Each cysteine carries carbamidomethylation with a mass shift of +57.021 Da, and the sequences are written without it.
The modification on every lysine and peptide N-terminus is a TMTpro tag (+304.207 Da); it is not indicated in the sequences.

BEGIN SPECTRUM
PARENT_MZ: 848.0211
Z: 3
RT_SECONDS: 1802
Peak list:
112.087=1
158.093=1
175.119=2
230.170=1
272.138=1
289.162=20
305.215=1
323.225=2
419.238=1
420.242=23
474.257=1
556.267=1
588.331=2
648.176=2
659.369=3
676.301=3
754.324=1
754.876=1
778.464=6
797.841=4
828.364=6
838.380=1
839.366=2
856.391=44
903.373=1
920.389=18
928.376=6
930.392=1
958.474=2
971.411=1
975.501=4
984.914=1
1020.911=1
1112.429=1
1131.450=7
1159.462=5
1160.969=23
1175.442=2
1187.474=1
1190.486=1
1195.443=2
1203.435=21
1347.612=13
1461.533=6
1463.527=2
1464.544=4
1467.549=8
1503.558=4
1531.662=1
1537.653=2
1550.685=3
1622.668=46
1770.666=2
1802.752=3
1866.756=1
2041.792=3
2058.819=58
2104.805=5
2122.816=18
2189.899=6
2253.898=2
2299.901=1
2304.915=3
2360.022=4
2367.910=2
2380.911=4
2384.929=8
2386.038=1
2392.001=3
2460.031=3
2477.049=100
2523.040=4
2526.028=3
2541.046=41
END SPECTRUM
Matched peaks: 175.119: y1 +R | 289.162: y3 +GG | 676.301: y7 | 920.389: y9 +PM[Oxidation] | 1195.443: y11 +CD | 2122.816: y19 | 420.242: b1 +D | 588.331: b3 +PA | 659.369: b4 +A | 975.501: b6 +CR | 1347.612: b9 +PCD | 754.324: b10++ +C | 1622.668: b11 +D | 1866.756: b13 +PM[Oxidation] | 2253.898: b17 | 158.093: y1-NH3 | 272.138: y3-NH3 | 856.391: y9-CH4SO | 1131.450: y11-CH4SO | 1503.558: y14-CH4SO | 2058.819: y19-CH4SO | 2104.805: y19-H2O | 958.474: b6-NH3 | 1802.752: b13-CH4SO | 2189.899: b17-CH4SO | 556.267: int. PAACR | 648.176: int. PCDCD | 112.087: imm. R-NH3 | 305.215: tag ion
ID: DPAACRPCDCDPM[Oxidation]GSQDGGR
Probability correct: 0.99
PTMs: oxidation on M13 | Calculated monoisotopic mass: 2541.0426 Da | Explained intensity: 50% | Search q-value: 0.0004 | Source protein: Laminin subunit beta-2 (Lamb2, P15800) | Position in protein: 406-425 | Organism: Rattus norvegicus

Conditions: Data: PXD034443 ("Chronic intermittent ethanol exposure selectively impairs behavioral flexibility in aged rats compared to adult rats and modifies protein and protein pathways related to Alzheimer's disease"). The sample was taken from Rattus norvegicus. Conditions of this sample: material: hippocampus; time: young adult (8 weeks old at start); tmt mix: ethanol gavage and water gavage rats; fraction: 4. For digestion, trypsin was used. Measurements were performed with Q Exactive HF as the instrument.